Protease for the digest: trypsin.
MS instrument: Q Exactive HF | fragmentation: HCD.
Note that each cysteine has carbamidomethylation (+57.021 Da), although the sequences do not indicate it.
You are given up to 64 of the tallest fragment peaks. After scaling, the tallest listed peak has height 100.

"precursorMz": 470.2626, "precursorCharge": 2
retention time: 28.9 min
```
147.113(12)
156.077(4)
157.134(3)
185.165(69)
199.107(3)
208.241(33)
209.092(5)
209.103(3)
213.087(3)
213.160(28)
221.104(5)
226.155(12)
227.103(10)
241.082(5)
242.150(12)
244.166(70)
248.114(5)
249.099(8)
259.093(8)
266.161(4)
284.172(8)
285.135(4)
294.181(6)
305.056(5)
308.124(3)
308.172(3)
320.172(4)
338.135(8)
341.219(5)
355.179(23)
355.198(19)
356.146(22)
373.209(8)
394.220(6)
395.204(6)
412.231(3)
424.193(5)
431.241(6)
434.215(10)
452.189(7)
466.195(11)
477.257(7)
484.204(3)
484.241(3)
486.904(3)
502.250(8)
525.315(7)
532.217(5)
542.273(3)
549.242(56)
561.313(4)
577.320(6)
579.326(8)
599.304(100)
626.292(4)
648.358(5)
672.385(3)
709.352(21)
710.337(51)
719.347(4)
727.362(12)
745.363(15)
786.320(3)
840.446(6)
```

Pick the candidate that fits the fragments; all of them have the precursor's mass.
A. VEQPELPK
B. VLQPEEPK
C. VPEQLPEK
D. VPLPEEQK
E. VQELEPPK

The answer is B, VLQPEEPK. For the b and y ions, the match counts are 3 for A, 9 for B, 3 for C, 2 for D and 5 for E.

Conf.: 0.99
Labelled peaks:
mz,ion
599.30,y5
244.17,y2
185.17,a2
710.34,y6-NH3
213.16,b2
355.18,y6-H2O^2+
356.15,internal PEE
709.35,y6-H2O
355.20,y3-H2O
727.36,y6
147.11,y1
226.16,y2-H2O
242.15,internal LQ
227.10,internal PE
502.25,y4
338.14,internal PEE-H2O
373.21,y3
259.09,internal EE
840.45,y7
241.08,internal EE-H2O
341.22,b3
209.09,internal PE-H2O
484.20,internal QPEE
199.11,internal PE-CO
484.24,y4-H2O